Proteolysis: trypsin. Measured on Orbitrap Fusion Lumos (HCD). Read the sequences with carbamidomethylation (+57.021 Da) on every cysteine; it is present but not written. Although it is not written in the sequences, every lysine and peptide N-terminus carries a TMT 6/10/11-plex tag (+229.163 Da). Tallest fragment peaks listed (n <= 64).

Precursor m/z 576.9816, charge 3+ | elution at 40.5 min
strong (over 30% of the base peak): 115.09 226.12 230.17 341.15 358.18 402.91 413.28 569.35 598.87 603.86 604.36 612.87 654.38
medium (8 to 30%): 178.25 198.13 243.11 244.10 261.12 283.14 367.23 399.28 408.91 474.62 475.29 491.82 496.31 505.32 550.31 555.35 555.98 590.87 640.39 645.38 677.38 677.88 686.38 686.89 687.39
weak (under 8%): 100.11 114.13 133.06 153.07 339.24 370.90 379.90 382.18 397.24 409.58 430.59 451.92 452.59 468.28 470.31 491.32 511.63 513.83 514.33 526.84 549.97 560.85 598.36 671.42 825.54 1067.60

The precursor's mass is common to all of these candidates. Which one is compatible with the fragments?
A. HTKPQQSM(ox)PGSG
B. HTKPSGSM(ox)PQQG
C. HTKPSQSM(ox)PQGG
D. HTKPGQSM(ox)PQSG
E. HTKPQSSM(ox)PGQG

The peptide is HTKPSQSM(ox)PQGG (C).

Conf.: confident, 99%
Peaks accounted for:
133.06: y2
261.12: y3
358.18: y4
367.23: b1
468.28: b2
825.54: b3
413.28: b3(2+)
505.32: b5(2+)
569.35: b6(2+)
612.87: b7(2+)
686.38: b8(2+)
243.11: y3-H2O
244.10: y3-NH3
341.15: y4-NH3
496.31: b5-H2O(2+)
603.86: b7-H2O(2+)
677.38: b8-H2O(2+)
339.24: a1
198.13: PQ-CO internal
226.12: PQ internal
283.14: PQG internal
230.17: intact tag
604.36: b7-H2O(2+) 13C
677.88: b8-H2O(2+) 13C
686.89: b8(2+) 13C
687.39: b8(2+) 13C2